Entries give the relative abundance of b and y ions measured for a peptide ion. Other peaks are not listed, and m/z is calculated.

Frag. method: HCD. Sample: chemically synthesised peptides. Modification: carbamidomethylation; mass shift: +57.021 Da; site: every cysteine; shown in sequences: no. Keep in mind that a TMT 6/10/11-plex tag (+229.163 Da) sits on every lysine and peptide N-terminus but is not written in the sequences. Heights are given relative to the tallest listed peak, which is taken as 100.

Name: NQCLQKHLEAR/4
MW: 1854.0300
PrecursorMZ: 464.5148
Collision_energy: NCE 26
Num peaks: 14
175.119 40 y1
246.156 40 y2
375.199 40 y3
456.592 60 b7+++
472.272 40 b2
488.283 60 y4
491.803 60 y6++
494.287 40 b8+++
537.301 80 b9+++
555.833 100 y7++
612.375 60 y8++
615.855 40 b6++
625.342 40 y5
632.302 40 b3

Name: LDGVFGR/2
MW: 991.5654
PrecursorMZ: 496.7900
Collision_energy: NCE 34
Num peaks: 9
175.119 40 y1
343.254 20 b1
458.281 70 b2
515.303 20 b3
535.299 100 y5
614.371 50 b4
650.326 20 y6
761.440 20 b5
818.461 10 b6

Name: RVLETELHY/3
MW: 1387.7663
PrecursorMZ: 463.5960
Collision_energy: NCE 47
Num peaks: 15
182.081 16 y1
193.639 45 b1++
243.174 10 b2++
299.716 21 b3++
319.140 33 y2
364.237 100 b4++
386.271 39 b1
414.761 43 b5++
432.224 2 y3
479.282 46 b6++
485.340 14 b2
598.424 16 b3
727.466 66 b4
828.514 22 b5
957.557 28 b6

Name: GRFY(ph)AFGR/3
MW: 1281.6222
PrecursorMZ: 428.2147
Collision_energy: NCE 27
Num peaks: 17
175.119 36 y1
190.108 6 y3++
222.150 74 b2++
225.627 3 y4++
232.140 45 y2
287.192 3 b1
295.684 13 b3++
379.209 65 y3
417.199 26 b4++
420.676 21 y6++
450.246 84 y4
452.718 47 b5++
498.726 8 y7++
526.252 56 b6++
554.763 100 b7++
693.276 27 y5
840.344 16 y6

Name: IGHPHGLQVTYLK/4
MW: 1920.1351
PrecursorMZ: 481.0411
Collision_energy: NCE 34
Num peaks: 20
245.184 3 y2++
269.171 2 b3++
343.254 1 b1
357.208 9 b8+++
376.276 85 y1
386.227 12 b5++
400.276 4 b2
414.738 25 b6++
423.914 8 b10+++
471.280 46 b7++
489.360 61 y2
535.309 100 b8++
537.335 29 b3
584.843 27 b9++
634.387 1 b4
635.367 7 b10++
652.423 36 y3
716.899 2 b11++
753.471 7 y4
771.446 5 b5

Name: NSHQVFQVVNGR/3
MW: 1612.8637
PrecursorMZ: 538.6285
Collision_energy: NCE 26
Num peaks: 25
175.119 10 y1
232.140 2 y2
272.664 2 y5++
284.656 5 b3++
336.693 3 y6++
346.183 7 y3
348.685 100 b4++
398.219 68 b5++
431.245 2 b2
445.252 20 y4
471.753 23 b6++
523.791 19 y9++
535.783 30 b7++
544.320 27 y5
568.304 28 b3
585.317 12 b8++
672.379 28 y6
691.873 7 b10++
696.363 5 b4
720.383 12 b11++
795.431 5 b5
819.447 54 y7
918.516 23 y8
942.500 2 b6
1046.574 3 y9

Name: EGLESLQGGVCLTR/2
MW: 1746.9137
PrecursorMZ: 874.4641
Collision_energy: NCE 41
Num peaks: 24
175.119 100 y1
276.167 18 y2
359.213 80 b1
389.251 18 y3
416.234 83 b2
529.318 54 b3
549.281 14 y4
648.350 5 y5
658.361 79 b4
705.371 10 y6
745.393 86 b5
762.393 23 y7
858.477 32 b6
890.451 14 y8
986.536 19 b7
1003.535 10 y9
1043.557 12 b8
1090.567 24 y10
1100.578 27 b9
1199.647 5 b10
1219.610 10 y11
1332.694 4 y12
1359.678 1 b11
1389.715 15 y13

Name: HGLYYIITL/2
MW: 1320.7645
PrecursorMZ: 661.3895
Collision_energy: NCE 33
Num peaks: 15
132.102 6 y1
233.150 52 y2
346.234 3 y3
350.703 47 b4++
367.229 6 b1
424.251 4 b2
432.234 84 b5++
488.776 14 b6++
537.335 20 b3
545.318 2 b7++
595.842 5 b8++
700.398 59 b4
863.461 100 b5
976.545 56 b6
1089.629 12 b7

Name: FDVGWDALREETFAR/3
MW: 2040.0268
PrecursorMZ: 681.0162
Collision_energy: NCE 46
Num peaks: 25
175.119 100 y1
246.156 13 y2
377.239 20 b1
393.224 11 y3
454.733 3 y7++
492.266 100 b2
494.272 27 y4
511.275 3 y8++
546.793 37 y9++
591.334 23 b3
604.307 1 y10++
623.315 15 y5
645.346 3 b9++
648.355 44 b4
709.867 2 b10++
725.857 2 y12++
752.357 18 y6
774.388 6 b11++
775.392 12 y13++
824.912 2 b12++
832.905 1 y14++
834.435 4 b5
949.462 24 b6
1020.499 6 b7
1133.583 2 b8

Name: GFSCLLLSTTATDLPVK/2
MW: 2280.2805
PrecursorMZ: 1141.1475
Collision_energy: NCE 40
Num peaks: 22
287.192 17 b1
376.276 63 y1
434.260 19 b2
475.344 7 y2
521.292 16 b3
572.397 100 y3
681.323 74 b4
685.481 41 y4
794.407 81 b5
800.508 4 y5
901.556 7 y6
907.491 82 b6
972.593 3 y7
1020.575 39 b7
1073.640 4 y8
1107.607 15 b8
1174.688 3 y9
1208.655 3 b9
1261.720 6 y10
1309.702 3 b10
1374.804 2 y11
1596.814 8 b13

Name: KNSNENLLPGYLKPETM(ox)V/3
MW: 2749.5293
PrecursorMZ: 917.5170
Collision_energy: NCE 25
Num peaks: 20
366.169 1 y3
516.298 3 b5++
573.319 8 b6++
592.265 9 y5
629.861 38 b7++
686.403 100 b8++
690.376 26 y10++
734.930 1 b9++
746.918 3 y11++
763.441 2 b10++
788.503 5 b3
844.972 3 b11++
901.514 3 b12++
949.523 2 y6
1062.607 1 y7
1080.143 6 b13++
1258.716 2 b7
1282.691 1 y9
1371.800 6 b8
1379.744 15 y10

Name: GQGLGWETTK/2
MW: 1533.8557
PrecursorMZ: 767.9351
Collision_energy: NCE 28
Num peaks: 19
287.192 46 b1
376.276 98 y1
415.250 86 b2
472.272 51 b3
477.323 52 y2
578.371 100 y3
585.356 93 b4
624.843 3 y9++
642.377 47 b5
707.414 56 y4
828.457 36 b6
893.493 23 y5
950.514 60 y6
957.499 41 b7
1058.547 16 b8
1063.599 10 y7
1120.620 29 y8
1159.594 13 b9
1248.679 8 y9